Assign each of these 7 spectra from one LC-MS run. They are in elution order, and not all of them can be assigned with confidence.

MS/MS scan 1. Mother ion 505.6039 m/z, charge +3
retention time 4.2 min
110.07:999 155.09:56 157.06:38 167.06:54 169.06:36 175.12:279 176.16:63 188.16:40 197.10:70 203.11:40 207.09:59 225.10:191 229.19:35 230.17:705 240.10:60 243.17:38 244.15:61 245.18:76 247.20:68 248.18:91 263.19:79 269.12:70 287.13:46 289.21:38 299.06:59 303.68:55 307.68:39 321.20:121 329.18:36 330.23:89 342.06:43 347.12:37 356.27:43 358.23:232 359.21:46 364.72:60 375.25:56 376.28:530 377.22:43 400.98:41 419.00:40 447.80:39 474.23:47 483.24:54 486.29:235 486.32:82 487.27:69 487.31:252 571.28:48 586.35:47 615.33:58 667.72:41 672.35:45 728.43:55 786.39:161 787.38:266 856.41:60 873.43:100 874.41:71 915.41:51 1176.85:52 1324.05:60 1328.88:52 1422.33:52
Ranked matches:
- (tmt)-QQQ(deam)GDSHQK(tmt): 80%
- (tmt)-QQ(deam)QGDSHQK(tmt): 15%
Too few site-determining ions to place the modification firmly.
Ion assignments (top candidate):
110.07:999 [imm H] 155.09:56 [n/a] 157.06:38 [n/a] 167.06:54 [n/a] 169.06:36 [n/a] 175.12:279 [n/a] 176.16:63 [n/a] 188.16:40 [n/a] 197.10:70 [int. SH-CO] 203.11:40 [n/a] 207.09:59 [int. SH-H2O] 225.10:191 [int. SH] 229.19:35 [n/a] 230.17:705 [tag ion] 240.10:60 [n/a] 243.17:38 [n/a] 244.15:61 [n/a] 245.18:76 [n/a] 247.20:68 [n/a] 248.18:91 [n/a] 263.19:79 [n/a] 269.12:70 [n/a] 287.13:46 [n/a] 289.21:38 [n/a] 299.06:59 [n/a] 303.68:55 [n/a] 307.68:39 [n/a] 321.20:121 [y3++] 329.18:36 [n/a] 330.23:89 [a1+] 342.06:43 [n/a] 347.12:37 [n/a] 356.27:43 [n/a] 358.23:232 [b1+] 359.21:46 [n/a] 364.72:60 [y4++] 375.25:56 [n/a] 376.28:530 [y1+] 377.22:43 [n/a] 400.98:41 [n/a] 419.00:40 [n/a] 447.80:39 [n/a] 474.23:47 [n/a] 483.24:54 [n/a] 486.29:235 [b2+] 486.32:82 [y2-H2O+] 487.27:69 [n/a] 487.31:252 [y2-NH3+] 571.28:48 [n/a] 586.35:47 [n/a] 615.33:58 [b3+] 667.72:41 [n/a] 672.35:45 [b4+] 728.43:55 [y4+] 786.39:161 [n/a] 787.38:266 [b5+] 856.41:60 [n/a] 873.43:100 [n/a] 874.41:71 [b6+] 915.41:51 [n/a] 1176.85:52 [n/a] 1324.05:60 [n/a] 1328.88:52 [n/a] 1422.33:52 [n/a]

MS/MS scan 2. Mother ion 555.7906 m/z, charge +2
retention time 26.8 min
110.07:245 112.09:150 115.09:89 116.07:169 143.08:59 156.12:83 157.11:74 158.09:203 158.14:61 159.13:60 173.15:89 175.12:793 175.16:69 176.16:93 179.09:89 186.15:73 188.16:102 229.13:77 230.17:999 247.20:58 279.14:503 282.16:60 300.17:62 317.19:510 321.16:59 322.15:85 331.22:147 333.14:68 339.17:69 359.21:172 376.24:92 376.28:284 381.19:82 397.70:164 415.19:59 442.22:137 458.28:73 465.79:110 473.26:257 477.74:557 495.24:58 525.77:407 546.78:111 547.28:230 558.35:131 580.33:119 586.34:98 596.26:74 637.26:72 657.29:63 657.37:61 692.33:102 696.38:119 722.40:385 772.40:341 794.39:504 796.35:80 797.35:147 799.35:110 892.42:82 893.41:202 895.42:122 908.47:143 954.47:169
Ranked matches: none found

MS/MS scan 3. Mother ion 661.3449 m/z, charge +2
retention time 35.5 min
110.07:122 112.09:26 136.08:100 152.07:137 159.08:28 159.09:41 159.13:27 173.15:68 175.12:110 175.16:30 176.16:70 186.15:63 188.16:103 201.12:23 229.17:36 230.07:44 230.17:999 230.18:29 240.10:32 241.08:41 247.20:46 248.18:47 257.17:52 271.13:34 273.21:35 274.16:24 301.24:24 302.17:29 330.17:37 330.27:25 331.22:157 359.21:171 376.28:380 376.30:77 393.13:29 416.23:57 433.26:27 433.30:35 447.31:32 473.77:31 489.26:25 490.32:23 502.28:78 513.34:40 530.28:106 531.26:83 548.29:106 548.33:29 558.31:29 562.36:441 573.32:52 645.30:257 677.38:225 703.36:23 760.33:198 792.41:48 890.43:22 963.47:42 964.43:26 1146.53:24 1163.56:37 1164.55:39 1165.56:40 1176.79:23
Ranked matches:
- (tmt)-EGNN(deam)DWK(tmt): 99%
Mods: a TMT 6/10/11-plex tag on the N-terminus, deamidation on N4 and a TMT 6/10/11-plex tag on K7
Molecular formula: C52[13C]8H90N12[15N]2O19
Calculated mass: 1320.6716 Da
Protein match: Uncharacterized protein (KIW84_076665, A0A9D5A3S9)
Taxon: Pisum sativum
Order not fixed by the main ion series: none
Ion assignments:
110.07:122 [n/a] 112.09:26 [n/a] 136.08:100 [n/a] 152.07:137 [n/a] 159.08:28 [n/a] 159.09:41 [imm W] 159.13:27 [n/a] 173.15:68 [n/a] 175.12:110 [n/a] 175.16:30 [n/a] 176.16:70 [n/a] 186.15:63 [n/a] 188.16:103 [n/a] 201.12:23 [n/a] 229.17:36 [n/a] 230.07:44 [n/a] 230.17:999 [tag ion] 230.18:29 [n/a] 240.10:32 [n/a] 241.08:41 [n/a] 247.20:46 [n/a] 248.18:47 [n/a] 257.17:52 [n/a] 271.13:34 [n/a] 273.21:35 [n/a] 274.16:24 [n/a] 301.24:24 [n/a] 302.17:29 [n/a] 330.17:37 [n/a] 330.27:25 [n/a] 331.22:157 [a1+] 359.21:171 [b1+] 376.28:380 [y1+] 376.30:77 [n/a] 393.13:29 [n/a] 416.23:57 [b2+] 433.26:27 [n/a] 433.30:35 [n/a] 447.31:32 [n/a] 473.77:31 [n/a] 489.26:25 [n/a] 490.32:23 [n/a] 502.28:78 [a3+] 513.34:40 [n/a] 530.28:106 [b3+] 531.26:83 [n/a] 548.29:106 [n/a] 548.33:29 [n/a] 558.31:29 [n/a] 562.36:441 [y2+] 573.32:52 [n/a] 645.30:257 [b4+] 677.38:225 [y3+] 703.36:23 [n/a] 760.33:198 [b5+] 792.41:48 [y4+] 890.43:22 [n/a] 963.47:42 [y6+] 964.43:26 [n/a] 1146.53:24 [n/a] 1163.56:37 [n/a] 1164.55:39 [n/a] 1165.56:40 [n/a] 1176.79:23 [n/a]

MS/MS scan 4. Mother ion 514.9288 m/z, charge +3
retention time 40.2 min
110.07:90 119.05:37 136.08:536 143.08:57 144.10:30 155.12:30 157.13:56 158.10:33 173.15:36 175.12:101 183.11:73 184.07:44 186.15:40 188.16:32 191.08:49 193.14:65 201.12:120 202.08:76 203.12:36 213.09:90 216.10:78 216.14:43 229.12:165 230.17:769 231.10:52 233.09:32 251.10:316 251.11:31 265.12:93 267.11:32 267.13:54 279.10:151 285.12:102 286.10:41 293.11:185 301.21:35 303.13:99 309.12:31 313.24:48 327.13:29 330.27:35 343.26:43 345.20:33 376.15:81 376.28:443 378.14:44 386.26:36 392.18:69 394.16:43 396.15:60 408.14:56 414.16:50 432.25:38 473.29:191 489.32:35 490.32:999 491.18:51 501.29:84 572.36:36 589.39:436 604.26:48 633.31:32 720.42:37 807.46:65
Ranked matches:
- IDYETNSMVNK(tmt): 99%
Mods: a TMT 6/10/11-plex tag on K11
Molecular formula: C63[13C]4H108N15[15N]O23S
Calculated mass: 1541.7598 Da
Protein match: Albumin-2 (P08688)
Taxon: Pisum sativum
Order not fixed by the main ion series: I1-D2, E4-N6
Ion assignments:
110.07:90 [n/a] 119.05:37 [n/a] 136.08:536 [imm Y] 143.08:57 [n/a] 144.10:30 [n/a] 155.12:30 [n/a] 157.13:56 [n/a] 158.10:33 [n/a] 173.15:36 [n/a] 175.12:101 [n/a] 183.11:73 [n/a] 184.07:44 [int. NS-H2O] 186.15:40 [n/a] 188.16:32 [n/a] 191.08:49 [n/a] 193.14:65 [n/a] 201.12:120 [a2+] 202.08:76 [int. NS] 203.12:36 [n/a] 213.09:90 [int. ET-H2O] 216.10:78 [int. TN] 216.14:43 [n/a] 229.12:165 [b2+] 230.17:769 [tag ion] 231.10:52 [int. ET] 233.09:32 [n/a] 251.10:316 [int. DY-CO] 251.11:31 [n/a] 265.12:93 [int. YE-CO] 267.11:32 [n/a] 267.13:54 [n/a] 279.10:151 [int. DY] 285.12:102 [int. TNS-H2O] 286.10:41 [n/a] 293.11:185 [int. YE] 301.21:35 [n/a] 303.13:99 [int. TNS] 309.12:31 [n/a] 313.24:48 [n/a] 327.13:29 [n/a] 330.27:35 [n/a] 343.26:43 [n/a] 345.20:33 [n/a] 376.15:81 [int. YET-H2O] 376.28:443 [y1+] 378.14:44 [n/a] 386.26:36 [n/a] 392.18:69 [b3+] 394.16:43 [int. YET] 396.15:60 [n/a] 408.14:56 [int. DYE] 414.16:50 [n/a] 432.25:38 [n/a] 473.29:191 [y2-NH3+] 489.32:35 [n/a] 490.32:999 [y2+] 491.18:51 [n/a] 501.29:84 [n/a] 572.36:36 [y3-NH3+] 589.39:436 [y3+] 604.26:48 [b5-H2O+] 633.31:32 [n/a] 720.42:37 [y4+] 807.46:65 [y5+]

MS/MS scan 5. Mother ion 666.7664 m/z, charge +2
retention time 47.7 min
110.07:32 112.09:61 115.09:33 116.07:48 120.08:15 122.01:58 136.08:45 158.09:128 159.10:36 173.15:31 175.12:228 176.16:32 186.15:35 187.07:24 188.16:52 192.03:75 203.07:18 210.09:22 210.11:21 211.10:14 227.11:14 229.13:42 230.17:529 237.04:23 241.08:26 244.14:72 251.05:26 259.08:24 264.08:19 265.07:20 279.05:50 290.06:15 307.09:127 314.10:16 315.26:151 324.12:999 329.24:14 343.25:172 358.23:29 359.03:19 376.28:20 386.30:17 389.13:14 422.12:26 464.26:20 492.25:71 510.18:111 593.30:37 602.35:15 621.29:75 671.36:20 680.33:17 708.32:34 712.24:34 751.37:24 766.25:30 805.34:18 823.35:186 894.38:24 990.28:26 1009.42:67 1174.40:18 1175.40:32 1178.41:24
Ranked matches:
- [+229.1629]-LC[+45.9877]ESDADC[+45.9877]R: 90%
Ion assignments:
110.07:32 [n/a] 112.09:61 [imm R-NH3] 115.09:33 [n/a] 116.07:48 [n/a] 120.08:15 [n/a] 122.01:58 [n/a] 136.08:45 [n/a] 158.09:128 [y1-NH3+] 159.10:36 [n/a] 173.15:31 [n/a] 175.12:228 [y1+] 176.16:32 [n/a] 186.15:35 [n/a] 187.07:24 [int. DA] 188.16:52 [n/a] 192.03:75 [n/a] 203.07:18 [int. SD] 210.09:22 [n/a] 210.11:21 [n/a] 211.10:14 [n/a] 227.11:14 [n/a] 229.13:42 [n/a] 230.17:529 [tag ion] 237.04:23 [n/a] 241.08:26 [n/a] 244.14:72 [n/a] 251.05:26 [int. C[+45.9877]E-CO] 259.08:24 [n/a] 264.08:19 [n/a] 265.07:20 [n/a] 279.05:50 [int. C[+45.9877]E] 290.06:15 [n/a] 307.09:127 [y2-NH3+] 314.10:16 [n/a] 315.26:151 [a1+] 324.12:999 [y2+] 329.24:14 [n/a] 343.25:172 [b1+] 358.23:29 [n/a] 359.03:19 [n/a] 376.28:20 [n/a] 386.30:17 [n/a] 389.13:14 [int. SDAD] 422.12:26 [y3-NH3+] 464.26:20 [a2+] 492.25:71 [b2+] 510.18:111 [y4+] 593.30:37 [a3+] 602.35:15 [n/a] 621.29:75 [b3+] 671.36:20 [n/a] 680.33:17 [a4+] 708.32:34 [b4+] 712.24:34 [y6+] 751.37:24 [n/a] 766.25:30 [n/a] 805.34:18 [b5-H2O+] 823.35:186 [b5+] 894.38:24 [b6+] 990.28:26 [y8+] 1009.42:67 [b7+] 1174.40:18 [n/a] 1175.40:32 [n/a] 1178.41:24 [n/a]

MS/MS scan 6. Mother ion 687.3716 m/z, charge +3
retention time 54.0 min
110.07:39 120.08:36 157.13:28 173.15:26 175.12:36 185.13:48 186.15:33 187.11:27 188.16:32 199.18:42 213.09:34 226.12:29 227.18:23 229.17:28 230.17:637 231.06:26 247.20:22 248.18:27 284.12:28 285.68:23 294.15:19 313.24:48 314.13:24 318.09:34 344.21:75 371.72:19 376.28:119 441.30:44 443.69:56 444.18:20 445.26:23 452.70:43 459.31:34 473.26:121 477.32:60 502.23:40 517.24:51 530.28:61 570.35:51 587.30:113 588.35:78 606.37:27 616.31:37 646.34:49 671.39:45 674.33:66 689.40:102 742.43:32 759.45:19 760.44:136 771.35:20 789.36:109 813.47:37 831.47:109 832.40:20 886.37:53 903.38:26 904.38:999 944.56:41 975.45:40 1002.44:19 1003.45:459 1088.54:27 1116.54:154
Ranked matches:
- (tmt)-NEGGSDDVIIAAT(-h2o)ETK(tmt): 45%
- (tmt)-NEGGSDDVIIAATE(-h2o)TK(tmt): 30%
- (tmt)-NEGGSDDVIIAATET(-h2o)K(tmt): 15%
Too few site-determining ions to place the modification firmly.
Protein match: Seed biotin-containing protein SBP65 (KIW84_057599, A0A9D4X1H4)
Taxon: Pisum sativum
Ion assignments (top candidate):
110.07:39 [n/a] 120.08:36 [n/a] 157.13:28 [int. IA-CO] 173.15:26 [n/a] 175.12:36 [n/a] 185.13:48 [int. IA] 186.15:33 [n/a] 187.11:27 [n/a] 188.16:32 [n/a] 199.18:42 [int. II-CO] 213.09:34 [int. T(-h2o)E] 226.12:29 [int. AAT(-h2o)] 227.18:23 [int. II] 229.17:28 [n/a] 230.17:637 [tag ion] 231.06:26 [int. DD] 247.20:22 [n/a] 248.18:27 [n/a] 284.12:28 [int. AT(-h2o)E] 285.68:23 [n/a] 294.15:19 [n/a] 313.24:48 [n/a] 314.13:24 [int. T(-h2o)ET] 318.09:34 [int. SDD] 344.21:75 [b1+] 371.72:19 [y5-H2O++] 376.28:119 [y1+] 441.30:44 [n/a] 443.69:56 [n/a] 444.18:20 [n/a] 445.26:23 [a2+] 452.70:43 [n/a] 459.31:34 [y2-H2O+] 473.26:121 [b2+] 477.32:60 [y2+] 502.23:40 [n/a] 517.24:51 [n/a] 530.28:61 [b3+] 570.35:51 [y9-NH3++] 587.30:113 [b4+] 588.35:78 [y3-H2O+] 606.37:27 [y3+] 616.31:37 [n/a] 646.34:49 [a5+] 671.39:45 [y4-H2O+] 674.33:66 [b5+] 689.40:102 [y4+] 742.43:32 [y5-H2O+] 759.45:19 [n/a] 760.44:136 [y5+] 771.35:20 [b6-H2O+] 789.36:109 [b6+] 813.47:37 [y6-H2O+] 831.47:109 [y6+] 832.40:20 [n/a] 886.37:53 [b7-H2O+] 903.38:26 [n/a] 904.38:999 [b7+] 944.56:41 [y7+] 975.45:40 [a8+] 1002.44:19 [n/a] 1003.45:459 [b8+] 1088.54:27 [a9+] 1116.54:154 [b9+]

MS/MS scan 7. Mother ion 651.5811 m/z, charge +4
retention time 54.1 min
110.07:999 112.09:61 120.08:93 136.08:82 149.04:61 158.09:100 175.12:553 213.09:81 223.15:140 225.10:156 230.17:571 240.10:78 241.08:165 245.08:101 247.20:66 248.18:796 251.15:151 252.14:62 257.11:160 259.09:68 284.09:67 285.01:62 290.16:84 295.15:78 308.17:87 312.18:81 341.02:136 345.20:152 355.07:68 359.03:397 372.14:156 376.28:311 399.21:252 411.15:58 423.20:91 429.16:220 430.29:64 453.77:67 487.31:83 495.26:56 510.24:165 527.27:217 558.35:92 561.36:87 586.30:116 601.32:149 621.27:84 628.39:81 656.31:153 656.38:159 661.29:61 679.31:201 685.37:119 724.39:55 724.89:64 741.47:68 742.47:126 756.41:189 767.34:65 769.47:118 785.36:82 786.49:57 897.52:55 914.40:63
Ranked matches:
- (tmt)-DPSGVAVAGVGGGDGNLGTVAGGDESR selected as M+3: 55%
Ion assignments:
110.07:999 [n/a] 112.09:61 [imm R-NH3] 120.08:93 [n/a] 136.08:82 [n/a] 149.04:61 [n/a] 158.09:100 [y1-NH3+] 175.12:553 [y1+] 213.09:81 [n/a] 223.15:140 [n/a] 225.10:156 [n/a] 230.17:571 [tag ion] 240.10:78 [n/a] 241.08:165 [n/a] 245.08:101 [n/a] 247.20:66 [n/a] 248.18:796 [n/a] 251.15:151 [n/a] 252.14:62 [n/a] 257.11:160 [n/a] 259.09:68 [n/a] 284.09:67 [n/a] 285.01:62 [n/a] 290.16:84 [n/a] 295.15:78 [n/a] 308.17:87 [n/a] 312.18:81 [n/a] 341.02:136 [n/a] 345.20:152 [b1+] 355.07:68 [n/a] 359.03:397 [n/a] 372.14:156 [n/a] 376.28:311 [n/a] 399.21:252 [n/a] 411.15:58 [n/a] 423.20:91 [n/a] 429.16:220 [n/a] 430.29:64 [n/a] 453.77:67 [n/a] 487.31:83 [n/a] 495.26:56 [n/a] 510.24:165 [n/a] 527.27:217 [n/a] 558.35:92 [n/a] 561.36:87 [n/a] 586.30:116 [b4+] 601.32:149 [n/a] 621.27:84 [n/a] 628.39:81 [n/a] 656.31:153 [n/a] 656.38:159 [n/a] 661.29:61 [n/a] 679.31:201 [n/a] 685.37:119 [b5+] 724.39:55 [n/a] 724.89:64 [n/a] 741.47:68 [n/a] 742.47:126 [n/a] 756.41:189 [b6+] 767.34:65 [n/a] 769.47:118 [n/a] 785.36:82 [n/a] 786.49:57 [n/a] 897.52:55 [n/a] 914.40:63 [n/a]

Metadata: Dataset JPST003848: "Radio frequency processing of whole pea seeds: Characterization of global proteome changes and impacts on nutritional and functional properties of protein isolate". This sample is of Lathyrus oleraceus subsp. oleraceus origin. Proteolytic enzyme: trypsin. Spectra from Q Exactive, fragmentation method HCD.